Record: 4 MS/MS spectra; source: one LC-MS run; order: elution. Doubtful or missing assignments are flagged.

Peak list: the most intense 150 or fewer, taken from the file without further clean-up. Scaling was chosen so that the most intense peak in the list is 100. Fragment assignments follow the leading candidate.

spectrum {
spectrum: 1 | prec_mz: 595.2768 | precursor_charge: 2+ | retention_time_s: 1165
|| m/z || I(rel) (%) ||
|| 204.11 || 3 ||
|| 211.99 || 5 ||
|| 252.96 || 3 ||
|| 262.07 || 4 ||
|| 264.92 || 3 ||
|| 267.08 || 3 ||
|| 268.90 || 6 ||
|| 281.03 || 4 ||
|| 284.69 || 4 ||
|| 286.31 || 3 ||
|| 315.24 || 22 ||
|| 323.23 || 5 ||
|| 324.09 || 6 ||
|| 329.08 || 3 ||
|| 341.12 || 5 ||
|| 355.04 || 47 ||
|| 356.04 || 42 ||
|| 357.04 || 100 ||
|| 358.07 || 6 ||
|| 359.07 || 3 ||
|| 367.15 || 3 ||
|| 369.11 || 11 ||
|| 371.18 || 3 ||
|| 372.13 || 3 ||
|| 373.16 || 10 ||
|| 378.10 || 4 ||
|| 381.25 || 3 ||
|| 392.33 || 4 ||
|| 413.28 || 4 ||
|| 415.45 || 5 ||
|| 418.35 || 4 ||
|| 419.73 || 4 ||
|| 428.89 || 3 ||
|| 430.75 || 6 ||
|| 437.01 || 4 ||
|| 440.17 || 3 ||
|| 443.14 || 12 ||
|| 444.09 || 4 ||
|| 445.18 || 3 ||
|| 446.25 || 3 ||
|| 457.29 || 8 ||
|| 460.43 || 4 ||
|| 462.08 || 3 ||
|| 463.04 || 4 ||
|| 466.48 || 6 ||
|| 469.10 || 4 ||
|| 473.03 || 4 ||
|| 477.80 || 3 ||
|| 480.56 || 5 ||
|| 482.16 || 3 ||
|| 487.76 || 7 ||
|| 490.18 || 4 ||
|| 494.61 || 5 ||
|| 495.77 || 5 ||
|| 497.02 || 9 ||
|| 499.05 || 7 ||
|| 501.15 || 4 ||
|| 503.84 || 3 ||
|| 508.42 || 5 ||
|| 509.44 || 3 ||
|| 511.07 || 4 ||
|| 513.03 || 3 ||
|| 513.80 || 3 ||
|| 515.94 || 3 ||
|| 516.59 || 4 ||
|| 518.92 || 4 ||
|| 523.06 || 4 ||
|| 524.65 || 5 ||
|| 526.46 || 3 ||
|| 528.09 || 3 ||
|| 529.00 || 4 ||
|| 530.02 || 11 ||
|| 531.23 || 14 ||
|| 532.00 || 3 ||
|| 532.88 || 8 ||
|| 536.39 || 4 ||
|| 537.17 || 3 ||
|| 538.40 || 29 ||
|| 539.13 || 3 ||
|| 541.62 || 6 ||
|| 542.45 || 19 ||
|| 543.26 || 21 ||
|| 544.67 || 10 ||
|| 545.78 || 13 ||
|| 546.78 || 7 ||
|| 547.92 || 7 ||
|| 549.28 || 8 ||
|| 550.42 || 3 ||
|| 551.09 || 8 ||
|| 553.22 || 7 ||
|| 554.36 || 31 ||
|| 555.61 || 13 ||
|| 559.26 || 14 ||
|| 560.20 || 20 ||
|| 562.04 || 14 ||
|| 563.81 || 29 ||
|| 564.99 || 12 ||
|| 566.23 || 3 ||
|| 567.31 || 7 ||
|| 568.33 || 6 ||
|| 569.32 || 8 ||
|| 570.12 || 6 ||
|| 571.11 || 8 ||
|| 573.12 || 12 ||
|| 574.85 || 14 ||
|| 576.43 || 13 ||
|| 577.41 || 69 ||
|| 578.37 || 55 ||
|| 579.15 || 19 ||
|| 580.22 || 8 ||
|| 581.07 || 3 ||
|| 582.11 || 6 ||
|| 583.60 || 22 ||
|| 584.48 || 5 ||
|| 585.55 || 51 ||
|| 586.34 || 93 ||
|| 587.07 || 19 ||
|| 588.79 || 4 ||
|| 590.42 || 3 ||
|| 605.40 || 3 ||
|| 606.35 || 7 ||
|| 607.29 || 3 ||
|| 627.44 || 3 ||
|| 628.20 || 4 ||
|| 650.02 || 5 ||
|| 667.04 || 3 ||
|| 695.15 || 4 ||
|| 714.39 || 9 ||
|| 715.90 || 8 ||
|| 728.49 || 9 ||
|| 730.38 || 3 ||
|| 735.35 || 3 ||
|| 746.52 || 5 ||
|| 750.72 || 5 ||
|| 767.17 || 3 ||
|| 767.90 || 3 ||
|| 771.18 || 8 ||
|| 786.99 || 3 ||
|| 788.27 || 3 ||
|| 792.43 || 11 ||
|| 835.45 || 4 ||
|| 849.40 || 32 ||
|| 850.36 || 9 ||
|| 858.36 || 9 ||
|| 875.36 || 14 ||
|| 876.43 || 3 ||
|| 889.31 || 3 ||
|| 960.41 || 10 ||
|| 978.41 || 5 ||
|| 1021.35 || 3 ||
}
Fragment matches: 315.24 (y3) | 443.14 (y4) | 606.35 (y5) | 735.35 (y6) | 792.43 (y7) | 849.40 (y8) | 978.41 (y9) | 538.40 (y10 2+) | 341.12 (b3) | 875.36 (b8) | 960.41 (y9-H2O) | 323.23 (b3-H2O) | 324.09 (b3-NH3) | 858.36 (b8-NH3) | 586.34 (precursor-H2O 2+) | 444.09 (y4 isotope) | 607.29 (y5 isotope) | 850.36 (y8 isotope) | 876.43 (b8 isotope)
Proposed peptide: NPEGGEYQPAK
ID confidence: 0.85
Not ruled out: something unlisted (0.15)

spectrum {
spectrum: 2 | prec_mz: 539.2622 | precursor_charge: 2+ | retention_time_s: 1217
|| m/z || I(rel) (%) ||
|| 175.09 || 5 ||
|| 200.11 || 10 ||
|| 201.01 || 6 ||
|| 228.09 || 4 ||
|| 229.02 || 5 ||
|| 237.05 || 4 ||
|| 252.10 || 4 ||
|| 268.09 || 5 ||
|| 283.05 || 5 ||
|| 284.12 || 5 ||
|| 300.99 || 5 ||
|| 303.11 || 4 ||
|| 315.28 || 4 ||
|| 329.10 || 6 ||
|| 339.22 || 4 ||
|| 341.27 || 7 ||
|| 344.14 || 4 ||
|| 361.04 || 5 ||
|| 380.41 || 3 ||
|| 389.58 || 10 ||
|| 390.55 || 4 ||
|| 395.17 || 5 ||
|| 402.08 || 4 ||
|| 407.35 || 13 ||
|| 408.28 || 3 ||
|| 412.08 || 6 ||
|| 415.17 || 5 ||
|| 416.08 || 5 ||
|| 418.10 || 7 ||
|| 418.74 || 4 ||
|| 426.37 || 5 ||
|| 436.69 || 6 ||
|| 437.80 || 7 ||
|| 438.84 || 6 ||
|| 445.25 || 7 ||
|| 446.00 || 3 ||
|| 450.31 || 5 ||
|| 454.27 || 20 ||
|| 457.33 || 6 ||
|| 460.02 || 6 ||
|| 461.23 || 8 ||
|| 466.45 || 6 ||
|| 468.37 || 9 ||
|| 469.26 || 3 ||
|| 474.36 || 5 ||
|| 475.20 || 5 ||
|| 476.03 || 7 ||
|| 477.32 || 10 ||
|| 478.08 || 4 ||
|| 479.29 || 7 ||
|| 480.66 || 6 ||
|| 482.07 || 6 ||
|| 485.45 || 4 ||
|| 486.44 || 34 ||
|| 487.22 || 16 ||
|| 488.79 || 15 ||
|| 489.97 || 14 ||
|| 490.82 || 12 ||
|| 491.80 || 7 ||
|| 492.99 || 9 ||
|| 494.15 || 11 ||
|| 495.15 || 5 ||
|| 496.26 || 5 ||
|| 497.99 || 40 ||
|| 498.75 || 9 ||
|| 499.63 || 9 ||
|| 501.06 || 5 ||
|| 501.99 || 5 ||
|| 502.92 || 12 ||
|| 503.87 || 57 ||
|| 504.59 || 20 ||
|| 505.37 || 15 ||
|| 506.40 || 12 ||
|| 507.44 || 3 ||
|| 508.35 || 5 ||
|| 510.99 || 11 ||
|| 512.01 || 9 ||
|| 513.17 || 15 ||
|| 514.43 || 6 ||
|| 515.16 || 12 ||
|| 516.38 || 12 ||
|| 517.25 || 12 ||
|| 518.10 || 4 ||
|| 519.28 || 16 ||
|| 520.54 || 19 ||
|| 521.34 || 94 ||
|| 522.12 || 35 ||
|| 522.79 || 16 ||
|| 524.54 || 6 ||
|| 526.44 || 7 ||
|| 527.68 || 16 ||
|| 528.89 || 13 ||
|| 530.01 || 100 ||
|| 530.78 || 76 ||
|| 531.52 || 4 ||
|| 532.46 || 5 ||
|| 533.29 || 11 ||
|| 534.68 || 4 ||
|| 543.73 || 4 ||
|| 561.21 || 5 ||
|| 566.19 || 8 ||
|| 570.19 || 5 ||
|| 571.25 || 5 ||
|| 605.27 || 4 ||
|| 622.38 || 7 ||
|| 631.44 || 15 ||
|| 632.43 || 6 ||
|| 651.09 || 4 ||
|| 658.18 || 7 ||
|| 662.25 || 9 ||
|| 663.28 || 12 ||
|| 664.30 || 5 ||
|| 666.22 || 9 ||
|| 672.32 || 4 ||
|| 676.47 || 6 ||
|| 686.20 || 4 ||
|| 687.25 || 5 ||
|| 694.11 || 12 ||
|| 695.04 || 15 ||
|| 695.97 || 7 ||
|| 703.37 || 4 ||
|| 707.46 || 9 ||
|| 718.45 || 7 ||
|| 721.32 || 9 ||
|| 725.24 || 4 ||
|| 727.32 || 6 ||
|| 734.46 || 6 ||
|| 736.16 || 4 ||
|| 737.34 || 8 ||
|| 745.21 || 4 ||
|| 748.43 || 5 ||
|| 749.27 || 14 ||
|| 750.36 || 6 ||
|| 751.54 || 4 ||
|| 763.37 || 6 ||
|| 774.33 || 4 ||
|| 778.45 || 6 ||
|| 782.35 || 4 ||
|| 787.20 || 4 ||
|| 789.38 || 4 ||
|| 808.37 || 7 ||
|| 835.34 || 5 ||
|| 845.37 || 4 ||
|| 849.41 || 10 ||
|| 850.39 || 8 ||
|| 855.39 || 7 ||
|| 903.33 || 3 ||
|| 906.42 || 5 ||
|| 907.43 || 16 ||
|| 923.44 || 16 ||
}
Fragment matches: 175.09 (y1) | 361.04 (y3) | 561.21 (y5) | 662.25 (y6) | 749.27 (y7) | 907.43 (y9) | 454.27 (y9 2+) | 510.99 (y10 2+) | 228.09 (b3) | 329.10 (b4) | 517.25 (b6) | 903.33 (b10) | 570.19 (b7-H2O) | 200.11 (a3) | 530.01 (precursor-H2O 2+) | 518.10 (b6 isotope) | 750.36 (y7 isotope)
Proposed peptide: GLGTSTAEEGR
ID confidence: 0.95

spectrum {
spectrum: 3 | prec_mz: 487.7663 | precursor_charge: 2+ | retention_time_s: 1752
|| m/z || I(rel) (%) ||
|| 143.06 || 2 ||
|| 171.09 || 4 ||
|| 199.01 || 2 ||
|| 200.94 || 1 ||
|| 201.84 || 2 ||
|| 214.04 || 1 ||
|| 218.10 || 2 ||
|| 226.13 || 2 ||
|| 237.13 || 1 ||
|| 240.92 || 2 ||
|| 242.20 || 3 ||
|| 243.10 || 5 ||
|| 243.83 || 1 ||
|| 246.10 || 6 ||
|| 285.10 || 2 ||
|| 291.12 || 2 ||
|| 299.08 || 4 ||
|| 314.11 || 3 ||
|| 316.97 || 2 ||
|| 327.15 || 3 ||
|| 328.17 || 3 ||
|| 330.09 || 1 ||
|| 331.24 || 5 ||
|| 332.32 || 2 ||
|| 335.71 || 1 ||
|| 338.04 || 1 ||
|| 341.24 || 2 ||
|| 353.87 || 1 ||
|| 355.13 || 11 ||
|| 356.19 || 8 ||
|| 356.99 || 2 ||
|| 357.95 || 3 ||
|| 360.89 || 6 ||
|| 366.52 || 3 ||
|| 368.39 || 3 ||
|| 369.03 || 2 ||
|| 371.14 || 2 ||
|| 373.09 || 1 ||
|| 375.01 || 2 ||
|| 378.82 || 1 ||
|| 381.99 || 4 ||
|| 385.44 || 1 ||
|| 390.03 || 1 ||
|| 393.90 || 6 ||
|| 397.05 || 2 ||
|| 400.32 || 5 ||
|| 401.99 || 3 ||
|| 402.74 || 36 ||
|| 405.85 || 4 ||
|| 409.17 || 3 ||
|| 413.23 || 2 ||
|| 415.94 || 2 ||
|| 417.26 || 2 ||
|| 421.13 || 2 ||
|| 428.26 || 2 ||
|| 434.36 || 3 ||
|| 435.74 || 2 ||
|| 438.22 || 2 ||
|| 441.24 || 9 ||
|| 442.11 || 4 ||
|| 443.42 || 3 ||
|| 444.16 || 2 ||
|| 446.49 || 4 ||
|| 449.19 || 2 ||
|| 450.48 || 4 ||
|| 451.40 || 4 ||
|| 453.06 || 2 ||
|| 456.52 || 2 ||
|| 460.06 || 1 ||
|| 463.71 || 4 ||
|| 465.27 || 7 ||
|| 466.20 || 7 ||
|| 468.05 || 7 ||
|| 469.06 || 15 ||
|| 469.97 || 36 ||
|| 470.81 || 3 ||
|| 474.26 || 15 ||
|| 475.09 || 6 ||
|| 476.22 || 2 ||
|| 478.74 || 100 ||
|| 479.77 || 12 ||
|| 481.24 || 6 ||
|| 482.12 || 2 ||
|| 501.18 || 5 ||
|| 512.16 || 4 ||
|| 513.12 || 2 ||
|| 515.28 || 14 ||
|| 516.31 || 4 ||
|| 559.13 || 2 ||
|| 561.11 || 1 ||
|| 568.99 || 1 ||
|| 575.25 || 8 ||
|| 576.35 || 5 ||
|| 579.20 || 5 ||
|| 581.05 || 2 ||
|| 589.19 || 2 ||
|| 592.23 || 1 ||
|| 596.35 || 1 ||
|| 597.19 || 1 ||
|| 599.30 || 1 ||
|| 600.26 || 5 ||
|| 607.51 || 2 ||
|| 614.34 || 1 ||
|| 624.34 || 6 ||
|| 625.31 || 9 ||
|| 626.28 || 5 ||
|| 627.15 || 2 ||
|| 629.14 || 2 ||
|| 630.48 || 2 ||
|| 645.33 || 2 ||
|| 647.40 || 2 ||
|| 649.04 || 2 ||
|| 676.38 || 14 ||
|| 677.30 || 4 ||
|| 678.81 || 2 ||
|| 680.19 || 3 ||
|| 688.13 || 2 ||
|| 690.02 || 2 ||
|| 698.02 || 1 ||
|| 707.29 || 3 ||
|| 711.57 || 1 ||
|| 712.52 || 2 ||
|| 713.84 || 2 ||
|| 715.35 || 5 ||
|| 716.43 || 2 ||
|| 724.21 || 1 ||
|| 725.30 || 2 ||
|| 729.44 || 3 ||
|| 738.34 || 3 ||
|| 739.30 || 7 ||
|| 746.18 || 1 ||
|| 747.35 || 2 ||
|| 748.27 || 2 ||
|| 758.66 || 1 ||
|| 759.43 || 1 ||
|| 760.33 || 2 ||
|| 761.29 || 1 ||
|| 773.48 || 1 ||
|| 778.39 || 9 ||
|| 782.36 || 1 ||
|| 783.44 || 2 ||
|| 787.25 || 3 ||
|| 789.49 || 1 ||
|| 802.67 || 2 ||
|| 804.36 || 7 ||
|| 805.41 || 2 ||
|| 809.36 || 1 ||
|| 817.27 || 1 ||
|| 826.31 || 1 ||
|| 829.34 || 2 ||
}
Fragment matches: 246.10 (y2) | 474.26 (y4) | 575.25 (y5) | 676.38 (y6) | 804.36 (y7) | 402.74 (y7 2+) | 171.09 (b2) | 299.08 (b3) | 501.18 (b5) | 478.74 (precursor-H2O 2+) | 475.09 (y4 isotope) | 677.30 (y6 isotope) | 805.41 (y7 isotope)
Proposed peptide: GIQTTIDAR
ID confidence: 0.80
Not ruled out: something unlisted (0.20)

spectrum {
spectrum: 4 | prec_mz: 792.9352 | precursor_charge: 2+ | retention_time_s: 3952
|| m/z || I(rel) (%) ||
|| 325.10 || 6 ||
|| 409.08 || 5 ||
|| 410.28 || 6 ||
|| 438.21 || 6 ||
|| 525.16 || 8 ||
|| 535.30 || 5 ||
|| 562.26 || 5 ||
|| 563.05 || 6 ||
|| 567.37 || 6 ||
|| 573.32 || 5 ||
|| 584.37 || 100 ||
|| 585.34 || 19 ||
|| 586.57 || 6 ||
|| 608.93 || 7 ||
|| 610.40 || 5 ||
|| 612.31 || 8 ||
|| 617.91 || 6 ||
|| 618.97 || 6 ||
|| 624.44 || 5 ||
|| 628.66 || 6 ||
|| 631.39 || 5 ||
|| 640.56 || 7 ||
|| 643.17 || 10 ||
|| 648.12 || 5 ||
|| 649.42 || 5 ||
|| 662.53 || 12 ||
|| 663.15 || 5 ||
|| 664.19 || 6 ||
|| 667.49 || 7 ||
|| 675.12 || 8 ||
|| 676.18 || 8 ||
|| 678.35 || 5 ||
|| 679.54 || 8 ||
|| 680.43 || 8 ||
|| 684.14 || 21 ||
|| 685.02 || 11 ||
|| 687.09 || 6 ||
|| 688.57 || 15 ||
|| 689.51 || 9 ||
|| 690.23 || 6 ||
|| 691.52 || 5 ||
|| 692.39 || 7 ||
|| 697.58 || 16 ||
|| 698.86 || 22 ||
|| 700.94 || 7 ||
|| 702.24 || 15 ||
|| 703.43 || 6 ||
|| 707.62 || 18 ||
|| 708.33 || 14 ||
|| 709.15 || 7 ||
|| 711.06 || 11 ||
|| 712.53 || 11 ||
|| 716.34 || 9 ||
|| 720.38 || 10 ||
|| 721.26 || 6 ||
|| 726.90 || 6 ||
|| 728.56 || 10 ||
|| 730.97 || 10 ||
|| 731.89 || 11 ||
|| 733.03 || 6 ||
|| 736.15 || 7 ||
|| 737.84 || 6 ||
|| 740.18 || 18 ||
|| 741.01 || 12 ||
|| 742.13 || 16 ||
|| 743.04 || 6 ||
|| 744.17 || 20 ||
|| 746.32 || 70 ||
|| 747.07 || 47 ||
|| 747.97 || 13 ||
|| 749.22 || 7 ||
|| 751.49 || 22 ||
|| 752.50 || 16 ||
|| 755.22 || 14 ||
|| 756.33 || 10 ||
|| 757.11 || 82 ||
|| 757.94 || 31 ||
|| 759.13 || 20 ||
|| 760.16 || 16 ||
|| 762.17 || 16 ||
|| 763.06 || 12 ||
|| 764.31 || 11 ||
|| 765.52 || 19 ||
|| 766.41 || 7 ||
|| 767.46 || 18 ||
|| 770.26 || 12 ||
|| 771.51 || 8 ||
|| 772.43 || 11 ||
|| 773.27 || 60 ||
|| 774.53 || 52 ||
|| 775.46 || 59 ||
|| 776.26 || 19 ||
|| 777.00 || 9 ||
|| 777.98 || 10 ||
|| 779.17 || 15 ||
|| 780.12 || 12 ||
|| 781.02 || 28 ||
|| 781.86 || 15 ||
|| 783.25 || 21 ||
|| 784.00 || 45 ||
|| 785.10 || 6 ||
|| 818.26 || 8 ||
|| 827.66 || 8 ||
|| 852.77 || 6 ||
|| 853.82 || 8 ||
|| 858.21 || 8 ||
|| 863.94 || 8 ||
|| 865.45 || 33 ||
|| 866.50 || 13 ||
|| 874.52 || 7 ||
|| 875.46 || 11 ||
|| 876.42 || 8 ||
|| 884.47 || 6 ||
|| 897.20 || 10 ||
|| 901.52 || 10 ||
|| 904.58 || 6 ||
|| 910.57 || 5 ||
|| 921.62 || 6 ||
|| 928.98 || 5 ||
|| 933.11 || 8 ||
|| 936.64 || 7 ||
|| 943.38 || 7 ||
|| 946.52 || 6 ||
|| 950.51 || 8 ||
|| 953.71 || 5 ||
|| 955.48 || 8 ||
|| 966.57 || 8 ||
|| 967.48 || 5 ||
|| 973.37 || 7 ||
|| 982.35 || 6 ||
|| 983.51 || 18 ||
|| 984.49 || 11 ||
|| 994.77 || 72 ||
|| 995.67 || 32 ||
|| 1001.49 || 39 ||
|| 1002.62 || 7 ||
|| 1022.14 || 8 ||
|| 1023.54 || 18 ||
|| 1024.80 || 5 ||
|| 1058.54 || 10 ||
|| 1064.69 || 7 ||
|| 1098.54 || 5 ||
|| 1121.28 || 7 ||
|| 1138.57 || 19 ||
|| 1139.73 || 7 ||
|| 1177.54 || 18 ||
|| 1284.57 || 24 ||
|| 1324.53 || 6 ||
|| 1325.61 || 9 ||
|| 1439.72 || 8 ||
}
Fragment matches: none made
Proposed peptide: unidentified

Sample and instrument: Digestion of the proteins employed trypsin. Fragmented using CID. The fragment scans are low resolution (about ±0.5 m/z).